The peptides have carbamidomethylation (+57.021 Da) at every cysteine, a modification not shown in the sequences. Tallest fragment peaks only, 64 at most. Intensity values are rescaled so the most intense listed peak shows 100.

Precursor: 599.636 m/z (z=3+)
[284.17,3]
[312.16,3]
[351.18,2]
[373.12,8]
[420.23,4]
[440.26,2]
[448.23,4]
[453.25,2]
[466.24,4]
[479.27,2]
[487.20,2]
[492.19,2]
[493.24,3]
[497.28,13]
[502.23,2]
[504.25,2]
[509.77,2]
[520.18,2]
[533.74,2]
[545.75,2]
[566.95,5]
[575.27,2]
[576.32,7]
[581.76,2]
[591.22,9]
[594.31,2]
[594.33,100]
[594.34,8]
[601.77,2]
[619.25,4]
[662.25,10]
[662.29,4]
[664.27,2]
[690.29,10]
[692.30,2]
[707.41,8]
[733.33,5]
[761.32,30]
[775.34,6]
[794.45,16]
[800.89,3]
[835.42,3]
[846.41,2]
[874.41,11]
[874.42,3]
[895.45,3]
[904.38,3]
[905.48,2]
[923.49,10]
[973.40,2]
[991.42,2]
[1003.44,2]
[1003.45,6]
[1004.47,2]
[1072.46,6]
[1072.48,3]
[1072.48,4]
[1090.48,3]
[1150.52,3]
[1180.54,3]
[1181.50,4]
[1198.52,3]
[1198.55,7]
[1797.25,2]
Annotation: 284.17 y2; 440.26 y4; 497.28 y5; 594.34 y6; 707.41 y7; 794.45 y8; 923.49 y9; 800.89 y15^2+; 619.25 b5; 690.29 b6; 761.32 b7; 874.42 b8; 1003.45 b9; 1090.48 b10; 905.48 y9-H2O; 453.25 y9-H2O^2+; 1072.48 b10-H2O; 662.29 a6; 733.33 a7; 351.18 int. GVGH; 373.12 int. PCD; 520.18 int. PCDF; 591.22 int. PCDFA; 662.25 int. PCDFAA
Leading candidate: VPCDFAALESLPGVGHK
Assignment confidence: 0.98
Mods: only the fixed ones
Calculated mass: 1795.8927 Da
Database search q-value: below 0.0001
Protein match: Endonuclease III (nth, B2UP17)
Protein positions: 105-121
Species: Akkermansia muciniphila
Observed mass: 1795.886 Da

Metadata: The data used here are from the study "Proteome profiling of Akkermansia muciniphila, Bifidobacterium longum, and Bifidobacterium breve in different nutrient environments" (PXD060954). Organism(s): Akkermansia muciniphila ATCC BAA-835. Recorded for this sample: strain: ATCC BAA-835; treatment: monoculture; medium: BHI base medium; material: cell pellet; time: 24 h. The proteins had been digested by trypsin. Spectra were acquired on timsTOF Pro.